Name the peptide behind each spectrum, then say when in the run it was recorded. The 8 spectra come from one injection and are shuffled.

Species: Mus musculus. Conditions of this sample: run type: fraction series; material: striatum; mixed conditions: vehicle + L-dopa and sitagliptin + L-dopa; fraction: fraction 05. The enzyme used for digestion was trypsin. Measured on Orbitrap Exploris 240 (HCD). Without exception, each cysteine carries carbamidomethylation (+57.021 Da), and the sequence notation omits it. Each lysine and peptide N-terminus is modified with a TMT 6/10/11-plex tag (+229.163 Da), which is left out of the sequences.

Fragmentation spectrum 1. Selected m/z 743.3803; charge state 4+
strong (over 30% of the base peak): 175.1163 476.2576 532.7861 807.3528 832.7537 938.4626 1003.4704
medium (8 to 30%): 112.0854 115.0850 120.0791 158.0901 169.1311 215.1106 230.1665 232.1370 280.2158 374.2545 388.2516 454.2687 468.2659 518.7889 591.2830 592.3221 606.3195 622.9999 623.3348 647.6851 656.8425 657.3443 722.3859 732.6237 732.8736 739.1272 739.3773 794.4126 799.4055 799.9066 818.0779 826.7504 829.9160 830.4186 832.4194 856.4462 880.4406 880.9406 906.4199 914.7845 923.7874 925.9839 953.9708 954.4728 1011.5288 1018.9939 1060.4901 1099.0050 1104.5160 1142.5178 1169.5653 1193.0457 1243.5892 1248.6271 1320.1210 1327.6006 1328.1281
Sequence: KTSCEFTGDILRTPVSEDMLGR
How sure: confident
Peaks accounted for: 112.0854 (Imm-R-NH3), 120.0791 (Imm-F), 158.0901 (y1-NH3), 175.1163 (y1), 215.1106 (y2-NH3), 230.1665 (whole tag), 232.1370 (y2), 388.2516 (b3^2), 454.2687 (int RTPV), 468.2659 (b4^2), 476.2576 (y4), 532.7861 (b5^2), 591.2830 (y5), 606.3195 (b6^2), 622.9999 (b12^3), 656.8425 (b7^2), 657.3443 (b7^2+i), 739.1272 (precursor-NH3^4), 739.3773 (precursor-NH3^4+i), 799.4055 (b10^2), 799.9066 (b10^2+i), 807.3528 (y7), 829.9160 (y15^2), 830.4186 (y15^2+i), 832.4194 (b18^3), 880.4406 (y16^2), 880.9406 (y16^2+i), 906.4199 (y8), 953.9708 (y17^2), 954.4728 (y17^2+i), 1003.4704 (y9), 1104.5160 (y10), 1243.5892 (y11-NH3)
RT (min): 71.6

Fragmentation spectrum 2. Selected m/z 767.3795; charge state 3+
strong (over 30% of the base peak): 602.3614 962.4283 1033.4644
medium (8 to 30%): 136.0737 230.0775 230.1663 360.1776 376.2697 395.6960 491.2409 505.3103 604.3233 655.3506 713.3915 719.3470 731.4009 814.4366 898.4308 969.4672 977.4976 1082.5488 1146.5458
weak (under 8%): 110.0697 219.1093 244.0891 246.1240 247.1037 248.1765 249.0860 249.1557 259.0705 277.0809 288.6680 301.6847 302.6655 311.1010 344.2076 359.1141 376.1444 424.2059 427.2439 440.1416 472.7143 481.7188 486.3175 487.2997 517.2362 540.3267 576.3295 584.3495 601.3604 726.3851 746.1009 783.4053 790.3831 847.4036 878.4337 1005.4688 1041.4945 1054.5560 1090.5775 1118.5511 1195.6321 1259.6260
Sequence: NM(+15.99)IDAGDALIYM(+15.99)EPEK
How sure: confident
Peaks accounted for: 136.0737 (Imm-Y), 230.1663 (whole tag), 244.0891 (int DAG), 249.0860 (int M(+15.99)E-CO), 259.0705 (int M(+15.99)E-H2O), 277.0809 (int M(+15.99)E), 301.6847 (y3^2), 311.1010 (int YM(+15.99)), 344.2076 (b1), 359.1141 (int DAGD), 376.1444 (int M(+15.99)ID), 376.2697 (y1), 427.2439 (b2-CH4SO), 440.1416 (int YM(+15.99)E), 487.2997 (y2-H2O), 491.2409 (b2), 505.3103 (y2), 540.3267 (b3-CH4SO), 576.3295 (a3), 584.3495 (y3-H2O), 602.3614 (y3), 604.3233 (b3), 655.3506 (b4-CH4SO), 713.3915 (y4-H2O), 719.3470 (b4), 726.3851 (b5-CH4SO), 731.4009 (y4), 783.4053 (b6-CH4SO), 790.3831 (b5), 814.4366 (y5-CH4SO), 847.4036 (b6), 878.4337 (y5), 898.4308 (b7-CH4SO), 962.4283 (b7), 969.4672 (b8-CH4SO), 977.4976 (y6-CH4SO), 1005.4688 (a8), 1033.4644 (b8), 1041.4945 (y6), 1082.5488 (b9-CH4SO), 1090.5775 (y7-CH4SO), 1118.5511 (a9), 1146.5458 (b9), 1195.6321 (b10-CH4SO), 1259.6260 (b10)
RT (min): 72.4

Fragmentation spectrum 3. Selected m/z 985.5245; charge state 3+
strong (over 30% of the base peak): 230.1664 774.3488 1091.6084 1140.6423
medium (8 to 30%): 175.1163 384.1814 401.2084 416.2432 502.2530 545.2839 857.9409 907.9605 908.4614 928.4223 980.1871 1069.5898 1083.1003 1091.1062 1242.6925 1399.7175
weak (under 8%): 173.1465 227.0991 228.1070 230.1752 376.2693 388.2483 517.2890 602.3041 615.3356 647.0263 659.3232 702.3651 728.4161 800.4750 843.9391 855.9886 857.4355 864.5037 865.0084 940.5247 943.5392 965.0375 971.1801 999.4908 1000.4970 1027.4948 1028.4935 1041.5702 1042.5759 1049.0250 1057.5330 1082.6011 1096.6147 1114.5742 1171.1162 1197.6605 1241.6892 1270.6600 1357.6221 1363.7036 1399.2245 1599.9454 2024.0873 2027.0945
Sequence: WEGGDPGVSNQKTPTTILLTPER
How sure: confident
Peaks accounted for: 175.1163 (y1), 227.0991 (int PE), 230.1664 (whole tag), 384.1814 (y3-NH3), 388.2483 (a1), 401.2084 (y3), 416.2432 (b1), 502.2530 (y4), 517.2890 (a2), 545.2839 (b2), 602.3041 (b3), 615.3356 (y5), 659.3232 (b4), 728.4161 (y6), 774.3488 (b5), 857.4355 (b12^2), 857.9409 (b12^2+i), 907.9605 (b13^2), 908.4614 (b13^2+i), 928.4223 (b7), 999.4908 (a8), 1000.4970 (a8+i), 1027.4948 (b8), 1028.4935 (b8+i), 1042.5759 (y17^2), 1049.0250 (b16-NH3^2), 1057.5330 (b16^2), 1082.6011 (y18-NH3^2), 1091.1062 (y18^2), 1140.6423 (y10), 1241.6892 (y11)
RT (min): 75.4

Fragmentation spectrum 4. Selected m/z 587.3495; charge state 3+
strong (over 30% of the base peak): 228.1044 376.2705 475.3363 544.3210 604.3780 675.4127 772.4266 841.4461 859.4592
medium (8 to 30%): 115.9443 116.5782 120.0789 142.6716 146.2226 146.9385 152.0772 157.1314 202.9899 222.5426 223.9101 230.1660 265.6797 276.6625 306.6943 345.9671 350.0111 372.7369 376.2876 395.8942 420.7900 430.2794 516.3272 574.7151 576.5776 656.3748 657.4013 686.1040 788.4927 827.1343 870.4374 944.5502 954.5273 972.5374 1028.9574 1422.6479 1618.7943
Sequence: SLNLDSIIAEVK
How sure: confident
Peaks accounted for: 230.1660 (whole tag), 376.2705 (y1), 430.2794 (b2), 475.3363 (y2), 516.3272 (a3), 544.3210 (b3), 604.3780 (y3), 657.4013 (b4), 675.4127 (y4), 772.4266 (b5), 788.4927 (y5), 841.4461 (b6-H2O), 859.4592 (b6), 944.5502 (a7), 954.5273 (b7-H2O), 972.5374 (b7)
RT (min): 103.9

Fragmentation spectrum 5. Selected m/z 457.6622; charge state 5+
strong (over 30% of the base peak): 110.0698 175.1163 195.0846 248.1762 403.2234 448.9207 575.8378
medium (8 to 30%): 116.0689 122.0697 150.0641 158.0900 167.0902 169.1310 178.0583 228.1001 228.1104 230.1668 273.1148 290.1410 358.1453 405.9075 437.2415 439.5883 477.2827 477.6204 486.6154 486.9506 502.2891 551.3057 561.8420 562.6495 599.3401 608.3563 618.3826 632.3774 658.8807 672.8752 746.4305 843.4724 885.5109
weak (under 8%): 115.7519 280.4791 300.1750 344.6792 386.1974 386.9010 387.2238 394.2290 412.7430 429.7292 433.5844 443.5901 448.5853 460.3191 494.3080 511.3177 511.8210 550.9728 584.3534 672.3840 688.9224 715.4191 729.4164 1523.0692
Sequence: GHYTIGKEIIDPVLDR
How sure: confident
Peaks accounted for: 110.0698 (Imm-H), 158.0900 (y1-NH3), 175.1163 (y1), 230.1668 (whole tag), 273.1148 (y2-NH3), 290.1410 (y2), 300.1750 (y5^2), 344.6792 (b4^2), 386.1974 (y3-NH3), 403.2234 (y3), 405.9075 (b7^3), 429.7292 (b6^2), 448.9207 (b8^3), 486.6154 (b9^3), 486.9506 (b9^3+i), 502.2891 (y4), 562.6495 (b11^3), 599.3401 (y5), 608.3563 (b7^2), 672.8752 (b8^2), 729.4164 (b9^2), 843.4724 (b11^2)
RT (min): 54.4

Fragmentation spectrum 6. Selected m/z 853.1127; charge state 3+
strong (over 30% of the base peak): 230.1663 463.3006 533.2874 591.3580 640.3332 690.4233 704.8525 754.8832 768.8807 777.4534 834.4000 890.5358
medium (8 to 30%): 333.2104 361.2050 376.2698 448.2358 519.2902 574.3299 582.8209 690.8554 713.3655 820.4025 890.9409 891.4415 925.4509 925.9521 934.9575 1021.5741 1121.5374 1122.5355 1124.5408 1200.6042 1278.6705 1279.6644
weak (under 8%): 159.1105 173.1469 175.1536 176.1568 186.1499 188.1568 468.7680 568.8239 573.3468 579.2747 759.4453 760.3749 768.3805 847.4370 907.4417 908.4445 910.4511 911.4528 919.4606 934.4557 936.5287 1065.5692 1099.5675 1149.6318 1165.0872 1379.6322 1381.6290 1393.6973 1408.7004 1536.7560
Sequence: MSMKEVDEQMLSVQSK
How sure: confident
Peaks accounted for: 230.1663 (whole tag), 333.2104 (a1), 361.2050 (b1), 376.2698 (y1), 448.2358 (b2), 463.3006 (y2), 468.7680 (b4^2), 533.2874 (b5^2), 573.3468 (y3-H2O), 574.3299 (y3-NH3), 579.2747 (b3), 582.8209 (b6^2), 591.3580 (y3), 640.3332 (b7^2), 690.4233 (y4), 704.8525 (b8^2), 759.4453 (y5-H2O), 760.3749 (b9-NH3^2), 768.8807 (b9^2), 777.4534 (y5), 834.4000 (b10^2), 847.4370 (precursor-NH3^3), 890.5358 (y6), 890.9409 (b11^2), 891.4415 (b11^2+i), 925.4509 (b12-H2O^2), 925.9521 (b12-NH3^2), 934.4557 (b12^2), 934.9575 (b12^2+i), 936.5287 (b4), 1021.5741 (y7), 1065.5692 (b5), 1149.6318 (y8), 1278.6705 (y9), 1279.6644 (b7), 1393.6973 (y10), 1408.7004 (b8), 1536.7560 (b9)
RT (min): 70.8

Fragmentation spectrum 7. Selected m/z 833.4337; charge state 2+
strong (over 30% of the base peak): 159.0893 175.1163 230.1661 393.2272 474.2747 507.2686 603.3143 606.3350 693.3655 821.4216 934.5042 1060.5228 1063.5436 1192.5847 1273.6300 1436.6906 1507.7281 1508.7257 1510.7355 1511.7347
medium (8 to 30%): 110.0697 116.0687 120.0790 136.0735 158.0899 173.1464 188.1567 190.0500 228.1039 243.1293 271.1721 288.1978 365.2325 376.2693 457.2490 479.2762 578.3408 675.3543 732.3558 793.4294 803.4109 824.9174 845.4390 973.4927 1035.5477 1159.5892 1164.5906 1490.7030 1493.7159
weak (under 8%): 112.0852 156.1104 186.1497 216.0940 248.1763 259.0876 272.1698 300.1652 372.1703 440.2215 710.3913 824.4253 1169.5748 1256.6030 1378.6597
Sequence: YNVSQLEEWLR
How sure: confident
Peaks accounted for: 112.0852 (Imm-R-NH3), 136.0735 (Imm-Y), 158.0899 (y1-NH3), 159.0893 (Imm-W), 175.1163 (y1), 216.0940 (int SQ), 230.1661 (whole tag), 243.1293 (int LE), 259.0876 (int EE), 271.1721 (y2-NH3), 272.1698 (int WL-CO), 288.1978 (y2), 300.1652 (int WL), 365.2325 (a1), 372.1703 (int LEE), 393.2272 (b1), 457.2490 (y3-NH3), 474.2747 (y3), 479.2762 (a2), 507.2686 (b2), 578.3408 (a3), 603.3143 (y4), 606.3350 (b3), 675.3543 (b4-H2O), 693.3655 (b4), 732.3558 (y5), 793.4294 (a5), 803.4109 (b5-H2O), 821.4216 (b5), 824.4253 (precursor-H2O^2), 824.9174 (precursor-NH3^2), 845.4390 (y6), 934.5042 (b6), 973.4927 (y7), 1035.5477 (a7), 1060.5228 (y8), 1063.5436 (b7), 1159.5892 (y9), 1164.5906 (a8), 1192.5847 (b8), 1256.6030 (y10-NH3), 1273.6300 (y10), 1378.6597 (b9)
RT (min): 93.2

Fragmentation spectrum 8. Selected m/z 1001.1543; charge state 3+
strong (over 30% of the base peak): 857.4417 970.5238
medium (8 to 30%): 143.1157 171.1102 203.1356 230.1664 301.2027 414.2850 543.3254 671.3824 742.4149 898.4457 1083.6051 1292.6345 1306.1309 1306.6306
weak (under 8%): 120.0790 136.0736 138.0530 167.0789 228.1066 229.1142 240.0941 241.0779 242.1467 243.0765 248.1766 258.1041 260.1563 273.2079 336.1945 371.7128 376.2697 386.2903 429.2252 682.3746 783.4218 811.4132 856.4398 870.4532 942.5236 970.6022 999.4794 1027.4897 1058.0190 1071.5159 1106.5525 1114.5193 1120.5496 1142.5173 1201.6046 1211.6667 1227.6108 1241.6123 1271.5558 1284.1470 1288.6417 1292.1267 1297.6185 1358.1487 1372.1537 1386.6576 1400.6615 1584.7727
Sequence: AIEQADLLQEEDESPRSVLEEMGLA
How sure: confident
Peaks accounted for: 143.1157 (int GL-CO), 171.1102 (int GL), 203.1356 (y2), 229.1142 (int DL), 230.1664 (whole tag), 240.0941 (int EQ-H2O), 242.1467 (y3-H2O), 258.1041 (int EQ), 260.1563 (y3), 273.2079 (a1), 301.2027 (b1), 386.2903 (a2), 414.2850 (b2), 429.2252 (int SVLE), 543.3254 (b3), 671.3824 (b4), 682.3746 (int PRSVLE), 742.4149 (b5), 857.4417 (b6), 970.5238 (b7), 1083.6051 (b8), 1120.5496 (b18^2), 1201.6046 (y11), 1211.6667 (b9), 1241.6123 (b20^2), 1288.6417 (y12), 1297.6185 (b21-NH3^2), 1306.1309 (b21^2), 1306.6306 (b21^2+i), 1400.6615 (y13-NH3), 1584.7727 (b12)
RT (min): 113.8